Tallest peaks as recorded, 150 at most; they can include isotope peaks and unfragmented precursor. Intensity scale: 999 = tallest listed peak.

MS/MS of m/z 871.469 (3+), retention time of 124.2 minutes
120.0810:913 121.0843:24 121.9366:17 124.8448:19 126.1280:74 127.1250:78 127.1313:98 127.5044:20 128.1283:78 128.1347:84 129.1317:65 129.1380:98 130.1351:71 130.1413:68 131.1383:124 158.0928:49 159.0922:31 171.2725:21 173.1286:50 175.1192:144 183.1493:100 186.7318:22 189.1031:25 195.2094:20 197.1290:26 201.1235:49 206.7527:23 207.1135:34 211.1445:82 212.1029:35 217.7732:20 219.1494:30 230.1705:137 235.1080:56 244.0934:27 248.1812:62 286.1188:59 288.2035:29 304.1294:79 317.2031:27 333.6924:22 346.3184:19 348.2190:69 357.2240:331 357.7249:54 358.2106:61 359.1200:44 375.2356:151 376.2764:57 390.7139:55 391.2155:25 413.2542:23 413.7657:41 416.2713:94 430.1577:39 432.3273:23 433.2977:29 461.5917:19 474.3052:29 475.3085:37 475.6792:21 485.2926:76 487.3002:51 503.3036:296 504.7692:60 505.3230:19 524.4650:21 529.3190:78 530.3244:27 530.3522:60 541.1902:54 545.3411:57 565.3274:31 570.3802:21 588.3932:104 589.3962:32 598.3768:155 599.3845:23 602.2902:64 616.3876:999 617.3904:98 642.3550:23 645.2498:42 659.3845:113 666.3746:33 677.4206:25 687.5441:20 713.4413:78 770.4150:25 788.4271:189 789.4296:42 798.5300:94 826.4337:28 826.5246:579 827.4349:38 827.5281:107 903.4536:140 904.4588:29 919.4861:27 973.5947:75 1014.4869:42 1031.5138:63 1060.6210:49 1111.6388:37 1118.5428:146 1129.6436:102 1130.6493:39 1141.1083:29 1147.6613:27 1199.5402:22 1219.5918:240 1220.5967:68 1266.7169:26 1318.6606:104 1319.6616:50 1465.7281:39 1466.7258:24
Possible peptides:
1. [TMT6plex]-SVSLPIFSSFVTSQDENAVSLR (99%)
Modifications: a TMT 6/10/11-plex tag on the N-terminus; Molecular formula: C113[13C]4H187N28[15N]O38; Matched intensity: 81%; Backbone bonds with an ion: 21 of 21
Labelled peaks: y1+ = 175.1192, y2+ = 288.2035, y3+ = 375.2356, y4+ = 474.3052, y5+ = 545.3411, y6+ = 659.3845, y7+ = 788.4271, y8+ = 903.4536, y9+ = 1031.5138, y10+ = 1118.5428, y11+ = 1219.5918, y12+ = 1318.6606, y13+ = 1465.7281, b1+ = 317.2031, b2+ = 416.2713, b3+ = 503.3036, b4+ = 616.3876, b5+ = 713.4413, b6+ = 826.5246, b7+ = 973.5947, b8+ = 1060.6210, b9+ = 1147.6613, y1-NH3+ = 158.0928, y3-H2O+ = 357.2240, y3-NH3+ = 358.2106, y6-NH3+ = 642.3550, y7-H2O+ = 770.4150, y9-NH3+ = 1014.4869, b3-H2O+ = 485.2926, b4-H2O+ = 598.3768, b9-H2O+ = 1129.6436, a3+ = 475.3085, a4+ = 588.3932, a6+ = 798.5300, internal SL-CO = 173.1286, internal LP-CO = 183.1493, internal SL = 201.1235, internal FS-CO = 207.1135, internal LP = 211.1445, internal FS = 235.1080, internal QD = 244.0934, internal DEN = 359.1200, internal DENA = 430.1577, imm. F = 120.0810, tag ion = 230.1705, reporter = 126.1280, reporter = 127.1250, reporter = 127.1313, reporter = 128.1283, reporter = 128.1347, reporter = 129.1317, reporter = 129.1380, reporter = 130.1351, reporter = 130.1413, reporter = 131.1383, imm. F iso1 = 121.0843, a4+ iso1 = 589.3962, b4-H2O+ iso1 = 599.3845, b4+ iso1 = 617.3904, y7+ iso1 = 789.4296, b6+ iso1 = 827.5281, y8+ iso1 = 904.4588, b9-H2O+ iso1 = 1130.6493, y11+ iso1 = 1220.5967, y12+ iso1 = 1319.6616, y13+ iso1 = 1466.7258

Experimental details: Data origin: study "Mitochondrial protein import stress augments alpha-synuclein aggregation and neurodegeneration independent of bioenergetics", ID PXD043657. Species of origin: Mus musculus. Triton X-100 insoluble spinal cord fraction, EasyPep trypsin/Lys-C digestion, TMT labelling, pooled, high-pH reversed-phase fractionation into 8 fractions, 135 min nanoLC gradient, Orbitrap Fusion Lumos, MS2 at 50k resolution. Sample conditions: material: spinal cord, Triton X-100 insoluble fraction; extract: 0.5% Triton X-100 insoluble fraction. Proteolytic enzyme: trypsin. Acquired on Orbitrap Fusion Lumos.